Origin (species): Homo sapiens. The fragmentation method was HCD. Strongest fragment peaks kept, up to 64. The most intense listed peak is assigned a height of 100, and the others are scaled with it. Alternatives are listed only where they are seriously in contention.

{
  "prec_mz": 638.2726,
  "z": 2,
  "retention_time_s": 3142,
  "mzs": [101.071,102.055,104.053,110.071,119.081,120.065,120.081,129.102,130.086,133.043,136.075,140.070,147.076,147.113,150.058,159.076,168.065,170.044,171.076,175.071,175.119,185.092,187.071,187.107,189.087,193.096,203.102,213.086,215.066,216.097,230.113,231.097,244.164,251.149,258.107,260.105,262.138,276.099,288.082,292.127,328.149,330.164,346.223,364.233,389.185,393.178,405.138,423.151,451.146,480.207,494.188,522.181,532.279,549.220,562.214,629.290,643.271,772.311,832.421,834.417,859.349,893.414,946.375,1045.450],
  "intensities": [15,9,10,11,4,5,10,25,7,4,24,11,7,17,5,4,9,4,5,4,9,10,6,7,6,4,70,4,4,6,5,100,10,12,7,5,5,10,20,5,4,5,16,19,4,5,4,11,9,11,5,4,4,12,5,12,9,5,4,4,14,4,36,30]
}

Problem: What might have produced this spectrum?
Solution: TEVSSEYSMDK - 0.99

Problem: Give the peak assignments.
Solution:
m/z 147.113: y1
m/z 262.138: y2
m/z 393.178: y3
m/z 480.207: y4
m/z 643.271: y5
m/z 772.311: y6
m/z 859.349: y7
m/z 946.375: y8
m/z 1045.450: y9
m/z 231.097: b2
m/z 330.164: b3
m/z 129.102: y1-H2O
m/z 130.086: y1-NH3
m/z 213.086: b2-H2O
m/z 203.102: a2
m/z 147.076: internal SS-CO
m/z 175.071: internal SS
m/z 187.107: internal VS
m/z 102.055: Imm-E
m/z 104.053: Imm-M
m/z 136.075: Imm-Y